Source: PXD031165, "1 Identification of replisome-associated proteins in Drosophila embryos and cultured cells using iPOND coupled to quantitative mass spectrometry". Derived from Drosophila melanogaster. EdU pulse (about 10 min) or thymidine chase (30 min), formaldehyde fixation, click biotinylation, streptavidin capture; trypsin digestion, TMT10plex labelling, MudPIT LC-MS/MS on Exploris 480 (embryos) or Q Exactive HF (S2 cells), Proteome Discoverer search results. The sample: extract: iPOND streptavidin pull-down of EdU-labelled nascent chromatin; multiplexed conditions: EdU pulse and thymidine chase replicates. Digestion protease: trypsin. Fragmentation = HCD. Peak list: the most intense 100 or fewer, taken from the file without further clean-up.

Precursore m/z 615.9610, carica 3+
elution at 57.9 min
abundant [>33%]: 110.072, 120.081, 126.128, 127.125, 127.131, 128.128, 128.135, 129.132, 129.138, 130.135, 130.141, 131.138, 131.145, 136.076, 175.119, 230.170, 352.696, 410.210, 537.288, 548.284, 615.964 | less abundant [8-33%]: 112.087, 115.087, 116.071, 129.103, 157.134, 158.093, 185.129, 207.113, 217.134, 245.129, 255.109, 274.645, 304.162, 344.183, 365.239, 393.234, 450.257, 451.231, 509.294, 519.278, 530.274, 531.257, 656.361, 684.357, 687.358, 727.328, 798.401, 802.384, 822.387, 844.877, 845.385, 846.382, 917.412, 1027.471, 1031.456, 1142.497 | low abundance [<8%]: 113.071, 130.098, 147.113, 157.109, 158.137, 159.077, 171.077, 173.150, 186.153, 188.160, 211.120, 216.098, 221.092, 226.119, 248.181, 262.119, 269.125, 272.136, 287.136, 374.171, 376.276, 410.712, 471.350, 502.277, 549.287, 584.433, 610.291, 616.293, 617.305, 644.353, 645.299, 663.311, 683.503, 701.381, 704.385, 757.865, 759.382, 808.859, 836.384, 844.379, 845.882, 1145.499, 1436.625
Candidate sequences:
1. (+229.16)-YGSFNNDDRPFER	0.99
Order not shown by the fragments: N6-D7
Ion assignments: 112.087 immonium R-NH3 | 120.081 immonium F | 126.128 reporter ion | 127.125 reporter ion | 127.131 reporter ion | 128.128 reporter ion | 128.135 reporter ion | 129.132 reporter ion | 129.138 reporter ion | 130.135 reporter ion | 130.141 reporter ion | 131.138 reporter ion | 131.145 reporter ion | 136.076 immonium Y | 157.109 y1-H2O | 158.093 y1-NH3 | 175.119 y1 | 217.134 PF-CO internal | 226.119 y3^2 | 230.170 whole tag | 245.129 PF internal | 262.119 FN internal | 272.136 DR internal | 274.645 y4^2 | 287.136 y2-NH3 | 304.162 y2 | 344.183 y5-NH3^2 | 352.696 y5^2 | 365.239 a1 | 374.171 PFE internal | 393.234 b1 | 410.210 y6^2 | 410.712 y6^2 isotope | 450.257 b2 | 451.231 y3 | 509.294 a3 | 519.278 b3-H2O | 530.274 y4-H2O | 531.257 y4-NH3 | 537.288 b3 | 548.284 y4 | 549.287 y4 isotope | 610.291 precursor-NH3^3 | 615.964 precursor^3 | 616.293 precursor^3 isotope | 656.361 a4 | 684.357 b4 | 687.358 y5-NH3 | 704.385 y5 | 727.328 y12^2 | 798.401 b5 | 802.384 y6-NH3 | 836.384 b12^2 | 917.412 y7-NH3 | 1027.471 b7 | 1031.456 y8-NH3 | 1142.497 b8 | 1145.499 y9-NH3 | 1436.625 y12-NH3